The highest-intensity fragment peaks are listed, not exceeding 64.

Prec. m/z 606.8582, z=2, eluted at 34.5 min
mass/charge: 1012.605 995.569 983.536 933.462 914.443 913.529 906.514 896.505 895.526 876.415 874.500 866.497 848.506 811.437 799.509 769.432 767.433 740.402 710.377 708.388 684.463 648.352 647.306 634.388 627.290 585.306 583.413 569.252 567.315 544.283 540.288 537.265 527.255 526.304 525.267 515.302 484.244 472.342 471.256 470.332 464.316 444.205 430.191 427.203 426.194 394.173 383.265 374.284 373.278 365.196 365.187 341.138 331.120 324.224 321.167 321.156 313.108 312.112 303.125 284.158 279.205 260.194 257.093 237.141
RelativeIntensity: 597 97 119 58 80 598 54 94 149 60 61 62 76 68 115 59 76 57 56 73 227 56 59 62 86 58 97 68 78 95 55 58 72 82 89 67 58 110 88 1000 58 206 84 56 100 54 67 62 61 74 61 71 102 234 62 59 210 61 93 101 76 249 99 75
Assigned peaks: y2 +LK (260.194), y3 +L (373.278), y4 +P (470.332), y5 +L (583.413), y6 +T (684.463), y8 +DN (913.529), y9 +V (1012.605), y8-18 (895.526), y8-17 (896.505), y9-17 (995.569), internal LPL (324.224), internal DNT (331.120), internal VDNT (430.191), internal DNTL (444.205)
Match: SLVDNTLPLLK
Estimated confidence: 0.99
PTMs: none
Chemical formula: C55H97N13O17
Theoretical neutral mass: 1211.7125 Da
Mass error: -8.8 ppm
Explained intensity: 50%
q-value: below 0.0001
Precursor neutral mass: 1211.702 Da

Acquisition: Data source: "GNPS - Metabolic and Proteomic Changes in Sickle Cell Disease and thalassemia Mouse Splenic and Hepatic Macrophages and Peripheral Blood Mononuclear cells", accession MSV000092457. Source species: Mus musculus. Sample details: material: spleen macrophages; health: beta-thalassemia; genotype: Hbbth3/+ (heterozygous beta1/beta2 globin deletion). Proteolysis was carried out with trypsin. Acquired on timsTOF Pro 2.